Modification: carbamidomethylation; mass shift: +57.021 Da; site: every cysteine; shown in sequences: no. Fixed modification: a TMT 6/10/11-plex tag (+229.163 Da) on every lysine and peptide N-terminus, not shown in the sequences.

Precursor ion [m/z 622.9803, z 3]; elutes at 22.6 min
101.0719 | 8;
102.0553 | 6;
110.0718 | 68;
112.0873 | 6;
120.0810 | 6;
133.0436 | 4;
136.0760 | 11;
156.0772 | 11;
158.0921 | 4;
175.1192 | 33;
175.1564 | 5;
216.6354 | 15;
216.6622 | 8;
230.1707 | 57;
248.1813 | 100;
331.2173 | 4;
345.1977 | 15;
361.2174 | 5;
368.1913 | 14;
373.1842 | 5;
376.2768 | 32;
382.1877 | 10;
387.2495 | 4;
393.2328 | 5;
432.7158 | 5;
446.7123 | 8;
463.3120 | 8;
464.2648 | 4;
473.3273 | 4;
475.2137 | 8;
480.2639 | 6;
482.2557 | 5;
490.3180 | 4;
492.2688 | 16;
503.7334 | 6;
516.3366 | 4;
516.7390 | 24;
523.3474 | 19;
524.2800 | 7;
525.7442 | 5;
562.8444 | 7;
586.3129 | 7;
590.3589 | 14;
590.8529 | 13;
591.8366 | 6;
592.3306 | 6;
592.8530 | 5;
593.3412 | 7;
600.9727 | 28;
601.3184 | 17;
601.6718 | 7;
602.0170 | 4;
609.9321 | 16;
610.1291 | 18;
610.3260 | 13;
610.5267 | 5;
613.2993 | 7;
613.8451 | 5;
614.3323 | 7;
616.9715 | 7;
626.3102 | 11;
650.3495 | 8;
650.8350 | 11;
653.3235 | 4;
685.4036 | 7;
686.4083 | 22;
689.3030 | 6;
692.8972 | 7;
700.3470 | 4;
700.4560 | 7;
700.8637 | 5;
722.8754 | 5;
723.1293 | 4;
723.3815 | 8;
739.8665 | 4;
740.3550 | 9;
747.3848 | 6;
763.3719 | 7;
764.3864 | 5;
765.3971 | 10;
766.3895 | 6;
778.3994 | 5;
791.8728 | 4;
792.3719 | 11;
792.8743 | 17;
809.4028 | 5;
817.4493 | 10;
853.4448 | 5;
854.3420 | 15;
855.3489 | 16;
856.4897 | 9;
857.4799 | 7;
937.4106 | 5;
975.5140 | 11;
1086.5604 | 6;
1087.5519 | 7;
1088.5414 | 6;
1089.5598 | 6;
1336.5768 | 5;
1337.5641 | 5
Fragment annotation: 110.0718 -> imm. H, 230.1707 -> tag ion, 376.2768 -> y1, 516.7390 -> b8-H2O++, 686.4083 -> y3, 523.3474 -> y2, 136.0760 -> imm. Y, 626.3102 -> b4, 975.5140 -> y6, 817.4493 -> y4, 382.1877 -> b5++, 446.7123 -> b6++, 475.2137 -> b7++, 616.9715 -> precursor-H2O+++, 763.3719 -> b5, 102.0553 -> imm. E, 120.0810 -> imm. F, 1086.5604 -> y7-H2O, 525.7442 -> b8++, 482.2557 -> b2, 373.1842 -> b5-H2O++
Rank 1: HDGSHEGTMYFK
Confidence: 0.98
Error: +2.9 ppm
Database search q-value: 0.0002
Order taken from the database: H1-D2, G3-S4

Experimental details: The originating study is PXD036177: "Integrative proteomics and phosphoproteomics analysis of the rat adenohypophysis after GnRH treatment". The sample material stems from Rattus norvegicus. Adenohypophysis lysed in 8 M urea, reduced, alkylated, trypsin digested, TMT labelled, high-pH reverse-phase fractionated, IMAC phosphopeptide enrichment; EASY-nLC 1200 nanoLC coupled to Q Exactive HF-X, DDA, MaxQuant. Sample details: material: adenohypophysis; multiplexed conditions: negative control and GnRH (gonadorelin) treated. Peptides were produced with trypsin as the protease. The data were collected using HCD fragmentation.